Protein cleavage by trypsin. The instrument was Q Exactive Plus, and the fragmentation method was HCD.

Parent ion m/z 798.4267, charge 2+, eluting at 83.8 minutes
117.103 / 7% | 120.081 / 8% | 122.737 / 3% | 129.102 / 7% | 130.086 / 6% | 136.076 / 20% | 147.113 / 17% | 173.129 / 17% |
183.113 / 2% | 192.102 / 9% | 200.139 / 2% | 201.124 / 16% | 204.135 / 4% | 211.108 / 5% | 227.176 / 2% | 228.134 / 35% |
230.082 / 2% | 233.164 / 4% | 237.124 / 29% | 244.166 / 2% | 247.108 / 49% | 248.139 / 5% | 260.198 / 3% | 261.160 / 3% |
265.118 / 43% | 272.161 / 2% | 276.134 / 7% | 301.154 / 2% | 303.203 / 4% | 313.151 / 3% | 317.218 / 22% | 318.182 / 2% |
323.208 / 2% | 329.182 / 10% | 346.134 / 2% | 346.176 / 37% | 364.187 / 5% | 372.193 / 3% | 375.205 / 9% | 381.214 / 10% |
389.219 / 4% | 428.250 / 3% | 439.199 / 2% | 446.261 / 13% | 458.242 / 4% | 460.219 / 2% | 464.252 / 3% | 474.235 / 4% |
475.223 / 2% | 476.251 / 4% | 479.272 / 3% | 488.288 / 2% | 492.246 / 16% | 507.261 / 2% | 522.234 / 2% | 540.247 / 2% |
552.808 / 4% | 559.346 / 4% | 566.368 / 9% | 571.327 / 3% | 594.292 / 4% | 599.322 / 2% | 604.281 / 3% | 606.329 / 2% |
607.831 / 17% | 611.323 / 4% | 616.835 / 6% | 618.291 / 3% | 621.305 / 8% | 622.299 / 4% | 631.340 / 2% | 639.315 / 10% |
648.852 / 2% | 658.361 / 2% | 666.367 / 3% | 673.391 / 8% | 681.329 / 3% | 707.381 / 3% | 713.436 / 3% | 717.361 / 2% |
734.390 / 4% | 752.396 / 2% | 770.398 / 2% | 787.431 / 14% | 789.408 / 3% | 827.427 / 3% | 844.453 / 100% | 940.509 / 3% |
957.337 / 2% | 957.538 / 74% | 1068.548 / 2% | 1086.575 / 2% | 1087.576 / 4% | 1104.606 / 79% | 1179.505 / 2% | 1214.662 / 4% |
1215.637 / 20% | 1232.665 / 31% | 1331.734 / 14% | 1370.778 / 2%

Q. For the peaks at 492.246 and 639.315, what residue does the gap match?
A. Gap of 147.069 observed, consistent with residue mass 147.068 for phenylalanine (F).

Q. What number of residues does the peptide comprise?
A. Number of residues: 14.

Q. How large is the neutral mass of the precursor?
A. With 1.00728 as the proton mass, (m/z − 1.00728) × 2 = 1594.839 Da.

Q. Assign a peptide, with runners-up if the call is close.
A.
* YTVQFLGNNLEGLK | very strong

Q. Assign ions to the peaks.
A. 120.08: Imm-F, 129.10: y1-H2O, 130.09: y1-NH3, 136.08: Imm-Y, 147.11: y1, 173.13: TV-CO internal, 183.11: TV-H2O internal, 200.14: VQ-CO internal, 201.12: TV internal, 228.13: VQ internal, 233.16: FL-CO internal, 237.12: a2, 247.11: b2-H2O, 248.14: QF-CO internal, 260.20: y2, 261.16: FL internal, 265.12: b2, 276.13: QF internal, 317.22: y3, 318.18: FLG internal, 329.18: TVQ internal, 346.18: b3-H2O, 364.19: b3, 375.21: VQF internal, 389.22: QFL internal, 428.25: y4-H2O, 446.26: y4, 464.25: a4, 474.24: b4-H2O, 475.22: b4-NH3, 476.25: TVQF internal, 479.27: y9++, 488.29: VQFL internal, 492.25: b4, 552.81: y10++, 559.35: y5, 607.83: y11-H2O++, 611.32: a5, 616.84: y11++, 621.31: b5-H2O, 639.32: b5, 666.37: y12++, 673.39: y6, 734.39: b6-H2O, 752.40: b6, 770.40: y7-NH3, 787.43: y7, 827.43: y8-NH3, 844.45: y8, 940.51: y9-NH3, 957.54: y9, 1087.58: y10-NH3, 1104.61: y10, 1214.66: y11-H2O, 1215.64: y11-NH3, 1232.67: y11, 1331.73: y12

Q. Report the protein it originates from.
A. Uncharacterized protein (WBGene00104946, A0A8R1YFW3, Pristionchus pacificus), residues 1326 to 1339.

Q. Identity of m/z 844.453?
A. Assignment for m/z 844.453: y8, i.e. the last 8 residues (GNNLEGLK), charge 1+.

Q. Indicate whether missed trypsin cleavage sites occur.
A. None.